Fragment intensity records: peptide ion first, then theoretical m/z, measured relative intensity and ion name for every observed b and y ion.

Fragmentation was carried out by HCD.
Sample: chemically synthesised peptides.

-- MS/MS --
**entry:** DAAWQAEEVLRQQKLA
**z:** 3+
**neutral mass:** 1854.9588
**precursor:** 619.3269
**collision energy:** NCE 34
187.0713: 100% <b2>; 203.1390: 13% <y2>; 230.1499: 1% <y4 2+>
258.1085: 25% <b3>; 331.2340: 13% <y3>; 372.2298: 2% <y6 2+>
428.7718: 1% <y7 2+>; 444.1878: 11% <b4>; 459.2926: 2% <y4>
478.3060: 4% <y8 2+>; 542.8273: 8% <y9 2+>; 572.2463: 2% <b5>
587.3511: 2% <y5>; 607.3486: 13% <y10 2+>; 642.8671: 48% <y11 2+>
706.8964: 41% <y12 2+>; 743.4523: 12% <y6>; 799.9361: 26% <y13 2+>
835.4547: 16% <y14 2+>; 856.5363: 12% <y7>; 1084.6473: 11% <y9>
1213.6899: 9% <y10>; 1284.7271: 14% <y11>; 1412.7856: 1% <y12>

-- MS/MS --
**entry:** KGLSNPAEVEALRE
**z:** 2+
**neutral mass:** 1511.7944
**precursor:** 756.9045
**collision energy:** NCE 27
148.0604: 19% <y1>; 186.1237: 3% <b2>; 299.2078: 14% <b3>
304.1616: 4% <y2>; 386.2398: 10% <b4>; 488.2827: 16% <y4>
500.2827: 24% <b5>; 507.2667: 7% <y9 2+>; 548.7853: 2% <b11 2+>
597.3355: 3% <b6>; 617.3253: 11% <y5>; 668.3726: 4% <b7>
692.8570: 12% <y13 2+>; 716.3937: 24% <y6>; 797.4152: 9% <b8>
845.4363: 10% <y7>; 896.4836: 6% <b9>; 916.4734: 11% <y8>
1013.5262: 100% <y9>; 1025.5262: 5% <b10>; 1096.5634: 3% <b11>
1127.5691: 17% <y10>; 1214.6012: 20% <y11>; 1327.6852: 4% <y12>
1384.7067: 15% <y13>

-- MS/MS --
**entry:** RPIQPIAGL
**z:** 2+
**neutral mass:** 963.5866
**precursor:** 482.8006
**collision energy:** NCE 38
132.1019: 46% <y1>; 189.1234: 39% <y2>; 248.1555: 18% <b4 2+>
254.1611: 10% <b2>; 260.1605: 6% <y3>; 296.6819: 6% <b5 2+>
367.2452: 17% <b3>; 495.3038: 100% <b4>; 592.3566: 4% <b5>
705.4406: 23% <b6>; 776.4777: 18% <b7>; 833.4992: 15% <b8>

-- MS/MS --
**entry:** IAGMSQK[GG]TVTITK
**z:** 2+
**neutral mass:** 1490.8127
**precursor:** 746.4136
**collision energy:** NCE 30
147.1128: 28% <y1>; 185.1284: 32% <b2>; 242.1499: 75% <b3>
248.1605: 80% <y2>; 361.2445: 19% <y3>; 373.1904: 12% <b4>
462.2922: 52% <y4>; 516.8060: 7% <y8 2+>; 560.3220: 43% <y9 2+>
561.3607: 18% <y5>; 625.8423: 27% <y10 2+>; 654.3530: 66% <y11 2+>
662.4083: 54% <y6>; 689.8716: 100% <y12 2+>; 830.4189: 9% <b7>
904.5462: 48% <y7>; 931.4666: 6% <b8>; 1030.5350: 10% <b9>
1032.6047: 26% <y8>; 1119.6368: 88% <y9>; 1131.5826: 13% <b10>
1244.6667: 6% <b11>; 1250.6772: 11% <y10>; 1307.6987: 38% <y11>

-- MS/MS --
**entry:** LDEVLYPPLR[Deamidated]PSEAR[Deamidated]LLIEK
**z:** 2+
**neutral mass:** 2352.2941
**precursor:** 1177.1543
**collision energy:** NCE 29
147.1128: 4% <y1>; 229.1183: 14% <b2>; 276.1554: 7% <y2>
358.1609: 23% <b3>; 389.2395: 7% <y3>; 457.2293: 50% <b4>
502.3235: 4% <y4>; 570.3134: 26% <b5>; 615.4076: 6% <y5>
733.3767: 18% <b6>; 762.4432: 3% <y13 2+>; 810.9696: 100% <y14 2+>
843.5298: 1% <y7>; 892.5013: 3% <y15 2+>; 1040.5663: 1% <b9>
1156.6572: 27% <y10>; 1523.8792: 3% <y13>; 1620.9319: 28% <y14>

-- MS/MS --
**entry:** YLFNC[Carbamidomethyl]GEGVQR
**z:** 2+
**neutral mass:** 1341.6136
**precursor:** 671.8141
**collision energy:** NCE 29
175.1190: 15% <y1>; 277.1547: 59% <b2>; 303.1775: 11% <y2>
424.2231: 4% <b3>; 459.2674: 26% <y4>; 533.7404: 18% <y9 2+>
538.2660: 5% <b4>; 588.3100: 10% <y5>; 590.2824: 4% <y10 2+>
645.3315: 53% <y6>; 805.3621: 47% <y7>; 919.4050: 76% <y8>
1066.4735: 100% <y9>

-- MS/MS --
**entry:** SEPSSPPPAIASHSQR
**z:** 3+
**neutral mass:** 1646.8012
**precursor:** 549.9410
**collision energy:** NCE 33
175.1190: 2% <y1>; 217.0819: 14% <b2>; 264.1379: 7% <y4 2+>
307.6539: 2% <y5 2+>; 343.1725: 3% <y6 2+>; 390.2096: 4% <y3>
399.7145: 2% <y7 2+>; 483.7594: 18% <y9 2+>; 527.2685: 4% <y4>
532.2858: 61% <y10 2+>; 580.8122: 100% <y11 2+>; 614.3005: 9% <y5>
624.3282: 18% <y12 2+>; 667.8442: 6% <y13 2+>; 685.3376: 13% <y6>
716.3706: 7% <y14 2+>; 798.4217: 4% <y7>; 869.4588: 2% <y8>
966.5115: 15% <y9>; 1063.5643: 16% <y10>; 1160.6171: 2% <y11>

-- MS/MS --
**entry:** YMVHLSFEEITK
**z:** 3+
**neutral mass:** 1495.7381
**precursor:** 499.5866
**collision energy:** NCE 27
147.1128: 10% <y1>; 248.1605: 15% <y2>; 266.1228: 2% <b4 2+>
295.1111: 11% <b2>; 322.6649: 4% <b5 2+>; 361.2445: 8% <y3>
366.1809: 4% <b6 2+>; 383.7027: 3% <y6 2+>; 490.2871: 16% <y4>
504.2364: 1% <b8 2+>; 531.2384: 13% <b4>; 552.2902: 66% <y9 2+>
568.7577: 2% <b9 2+>; 601.8244: 75% <y10 2+>; 619.3297: 18% <y5>
644.3225: 4% <b5>; 667.3447: 100% <y11 2+>; 731.3545: 6% <b6>
766.3981: 24% <y6>; 853.4302: 44% <y7>; 966.5142: 35% <y8>
1007.4655: 1% <b8>; 1103.5731: 4% <y9>; 1136.5081: 4% <b9>

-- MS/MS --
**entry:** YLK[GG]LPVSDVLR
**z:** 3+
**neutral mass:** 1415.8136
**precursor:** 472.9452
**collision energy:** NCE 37
175.1190: 21% <y1>; 260.1499: 1% <b3 2+>; 277.1547: 8% <b2>
288.2030: 9% <y2>; 387.2714: 40% <y3>; 393.2294: 3% <y7 2+>
502.2984: 18% <y4>; 519.2925: 13% <b3>; 589.3304: 100% <y5>
632.3766: 15% <b4>; 688.3988: 19% <y6>; 729.4294: 2% <b5>
785.4516: 37% <y7>; 898.5356: 4% <y8>

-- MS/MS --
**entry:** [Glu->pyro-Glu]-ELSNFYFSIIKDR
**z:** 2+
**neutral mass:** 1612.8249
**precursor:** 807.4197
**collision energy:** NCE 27
175.1190: 19% <y1>; 225.1234: 3% <b2>; 290.1459: 16% <y2>
312.1554: 5% <b3>; 418.2408: 26% <y3>; 426.1983: 34% <b4>
439.7584: 3% <y7 2+>; 521.2900: 11% <y8 2+>; 531.3250: 28% <y4>
573.2667: 100% <b5>; 594.8242: 17% <y9 2+>; 644.4090: 14% <y5>
651.8457: 11% <y10 2+>; 695.3617: 17% <y11 2+>; 731.4410: 52% <y6>
736.3301: 25% <b6>; 878.5094: 72% <y7>; 883.3985: 7% <b7>
970.4305: 2% <b8>; 1041.5728: 58% <y8>; 1188.6411: 12% <y9>
1302.6841: 1% <y10>; 1439.7206: 5% <b12>

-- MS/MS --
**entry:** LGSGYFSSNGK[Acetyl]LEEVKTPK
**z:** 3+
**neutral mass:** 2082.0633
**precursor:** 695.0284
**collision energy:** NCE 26
147.1128: 7% <y1>; 171.1128: 19% <b2>; 244.1656: 14% <y2>
258.1448: 9% <b3>; 315.1663: 2% <b4>; 345.2133: 8% <y3>
472.2766: 2% <y8 2+>; 473.3082: 2% <y4>; 478.2296: 2% <b5>
585.8401: 5% <y10 2+>; 642.8615: 2% <y11 2+>; 686.3776: 22% <y12 2+>
701.4192: 7% <y6>; 729.8936: 63% <y13 2+>; 803.4278: 100% <y14 2+>
830.4618: 11% <y7>; 884.9594: 26% <y15 2+>; 913.4702: 35% <y16 2+>
943.5459: 12% <y8>; 956.9862: 45% <y17 2+>; 985.4969: 71% <y18 2+>
1371.7478: 2% <y12>

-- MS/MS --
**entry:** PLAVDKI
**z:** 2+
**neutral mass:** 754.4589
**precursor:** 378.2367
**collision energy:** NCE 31
132.1019: 34% <y1>; 211.1441: 100% <b2>; 260.1969: 84% <y2>
282.1812: 89% <b3>; 375.2238: 79% <y3>; 381.2496: 19% <b4>
474.2922: 29% <y4>; 496.2766: 26% <b5>; 545.3293: 91% <y5>
624.3715: 6% <b6>; 658.4134: 44% <y6>

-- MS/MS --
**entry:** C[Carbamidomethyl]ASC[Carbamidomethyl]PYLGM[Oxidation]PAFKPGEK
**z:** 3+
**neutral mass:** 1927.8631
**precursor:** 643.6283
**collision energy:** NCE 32
147.1128: 11% <y1>; 232.0750: 56% <b2>; 319.1071: 39% <b3>
333.1768: 5% <y3>; 388.7187: 1% <y7 2+>; 430.2296: 90% <y4>
437.2451: 38% <y8 2+>; 479.1377: 14% <b4>; 510.7628: 5% <y9 2+>
539.2735: 5% <y10 2+>; 558.3246: 19% <y5>; 576.1905: 7% <b5>
595.8156: 8% <y11 2+>; 677.3472: 6% <y12 2+>; 705.3930: 19% <y6>
725.8736: 44% <y13 2+>; 739.2538: 15% <b6>; 776.4301: 12% <y7>
805.8889: 6% <y14 2+>; 849.4049: 3% <y15 2+>; 852.3379: 1% <b7>
873.4828: 100% <y8>; 884.9235: 1% <y16 2+>; 909.3593: 12% <b8>
1020.5182: 5% <y9>; 1056.3948: 2% <b9>; 1077.5398: 20% <y10>
1190.6238: 9% <y11>; 1353.6871: 2% <y12>; 1450.7399: 3% <y13>

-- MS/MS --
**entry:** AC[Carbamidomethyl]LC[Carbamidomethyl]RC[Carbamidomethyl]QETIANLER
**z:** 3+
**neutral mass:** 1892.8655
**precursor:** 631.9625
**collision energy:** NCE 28
175.1190: 14% <y1>; 232.0750: 40% <b2>; 304.1616: 5% <y2>
475.1937: 7% <b7 2+>; 531.2885: 22% <y4>; 539.7150: 17% <b8 2+>
590.2388: 18% <b9 2+>; 602.3256: 69% <y5>; 695.3488: 10% <y11 2+>
715.4097: 30% <y6>; 775.3641: 47% <y12 2+>; 816.4574: 33% <y7>
831.9061: 100% <y13 2+>; 911.9215: 7% <y14 2+>; 945.5000: 12% <y8>
1078.4227: 7% <b8>; 1179.4703: 9% <b9>